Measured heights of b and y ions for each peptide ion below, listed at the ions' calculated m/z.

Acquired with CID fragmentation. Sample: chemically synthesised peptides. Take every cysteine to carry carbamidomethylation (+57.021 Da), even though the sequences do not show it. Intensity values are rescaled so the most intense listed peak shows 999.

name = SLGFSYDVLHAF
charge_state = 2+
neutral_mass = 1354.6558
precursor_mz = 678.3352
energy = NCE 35
        MZ          I Annotation
   951.457        999         y8
  1155.547        829        y10
   864.425        519         y7
   595.796        460    b11(2+)
   701.362        290         y6
   487.266        250         y4
   982.488        220         b9
   374.182        210         y3
   578.277        210    y10(2+)
  1119.547        200        b10
   405.213        190         b4
   586.335        180         y5
   655.309        160         b6
  1098.526        150         y9
   258.145        140         b3
   492.245        120         b5
   201.123         90         b2
   869.404         80         b8
   634.819         70    y11(2+)
   560.277         50    b10(2+)
   770.336         50         b7
  1190.584         40        b11
   432.716         30     y7(2+)
   476.232         30     y8(2+)
END

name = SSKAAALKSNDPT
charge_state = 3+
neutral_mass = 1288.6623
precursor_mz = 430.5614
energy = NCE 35
        MZ          I Annotation
   537.283        999    b11(2+)
   585.809        154    b12(2+)
   217.118         77         y2
END

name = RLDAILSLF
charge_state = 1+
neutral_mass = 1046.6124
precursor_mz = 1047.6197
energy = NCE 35
        MZ          I Annotation
   385.219        999         b3
   882.541        779         b8
   769.457        410         b7
   682.425        290         b6
   456.257        160         b4
   569.341        150         b5
   592.370         20         y5
   663.408         10         y6
END

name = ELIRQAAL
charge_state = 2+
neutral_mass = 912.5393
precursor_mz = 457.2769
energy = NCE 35
        MZ          I Annotation
   391.730        999     b7(2+)
   782.452        430         b7
   203.139        310         y2
   392.756        280     y7(2+)
   558.336        240         y5
   711.415        200         b6
   671.420        160         y6
   336.214        130     y6(2+)
   356.218        130         b3
   132.102        120         y1
   243.134         90         b2
   402.235         70         y4
   320.692         60     b5(2+)
   274.176         40         y3
   512.319         40         b4
   640.378         30         b5
END

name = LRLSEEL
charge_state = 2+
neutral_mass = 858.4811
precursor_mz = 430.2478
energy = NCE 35
        MZ          I Annotation
   728.394        999         b6
   364.701        340     b6(2+)
   599.351        290         b5
   132.102        170         y1
   270.192        150         b2
   590.303        150         y5
   470.309         70         b4
   261.145         60         y2
   383.277         40         b3
   373.706         30     y6(2+)
   390.187         30         y3
   477.219         20         y4
   746.404         20         y6
   300.179         10     b5(2+)
END

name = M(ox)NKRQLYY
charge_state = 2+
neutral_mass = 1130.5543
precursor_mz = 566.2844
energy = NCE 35
        MZ          I Annotation
   475.747        999     b7(2+)
   787.424        395         b6
   435.745        364     y6(2+)
   345.145        312         y2
   674.340        166         b5
   394.216        156     b6(2+)
   458.229        125         y3
   546.282        125         b4
   742.388         83         y5
   182.081         42         y1
   337.674         42     b5(2+)
   950.488         42         b7
   371.698         31     y5(2+)
   870.483         31         y6
   262.086         21         b2
   273.644         21     b4(2+)
   390.181         21         b3
   492.767         21     y7(2+)
   586.287         21         y4
END

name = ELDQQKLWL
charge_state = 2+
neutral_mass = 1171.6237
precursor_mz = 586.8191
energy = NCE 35
        MZ          I Annotation
   521.272        999     b8(2+)
   855.457        360         b7
   318.181        270         y2
   559.360         90         y4
  1041.536         90         b8
   428.232         80     b7(2+)
   687.419         50         y5
   930.504         50         y7
   614.278         40         b5
   742.373         40         b6
   280.184         30     y4(2+)
   431.265         30         y3
   465.756         30     y7(2+)
   243.134         20         b2
   486.219         20         b4
   815.477         20         y6
   408.242         10     y6(2+)
END

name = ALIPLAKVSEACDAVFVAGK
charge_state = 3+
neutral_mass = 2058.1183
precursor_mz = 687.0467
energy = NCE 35
        MZ          I Annotation
   881.464        999    y17(2+)
   298.213         80         b3
   938.006         60    y18(2+)
   521.308         40         y5
   769.916         40    b15(2+)
   893.582         40         b9
   928.503         40    b18(2+)
   627.295         30    y12(2+)
   806.441         30         y8
   843.450         30    b16(2+)
   275.171         20         y3
   547.334         20    b11(2+)
   620.377         20         y6
   720.382         20    b14(2+)
   966.471         20         y9
   579.386         10         b6
   740.877         10    y14(2+)
   776.395         10    y15(2+)
END

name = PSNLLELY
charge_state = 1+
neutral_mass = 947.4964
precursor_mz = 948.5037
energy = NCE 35
        MZ          I Annotation
   767.430        999         b7
   654.346        629         b6
   525.303        250         b5
   412.219        190         b4
   299.135         50         b3
   764.419         10         y6
END

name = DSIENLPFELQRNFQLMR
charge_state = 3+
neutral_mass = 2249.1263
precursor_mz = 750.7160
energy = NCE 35
        MZ          I Annotation
   789.914        999    y12(2+)
   967.999        699    y15(2+)
   903.478        460    y14(2+)
   846.456        190    y13(2+)
   672.320        170         b6
   741.388        110    y11(2+)
  1024.541         80    y16(2+)
   603.332         50     y9(2+)
   721.867         50    b12(2+)
   559.236         40         b5
   667.854         30    y10(2+)
   852.423         30    b14(2+)
   419.243         20         y3
   445.193         20         b4
   546.790         20     y8(2+)
   694.370         20         y5
   808.413         20         y6
   916.441         20         b8
   972.994         20    b16(2+)
  1038.515         20    b17(2+)
   316.150         10         b3
   482.761         10     y7(2+)
   769.373         10         b7
   778.889         10    b13(2+)
   964.515         10         y7
END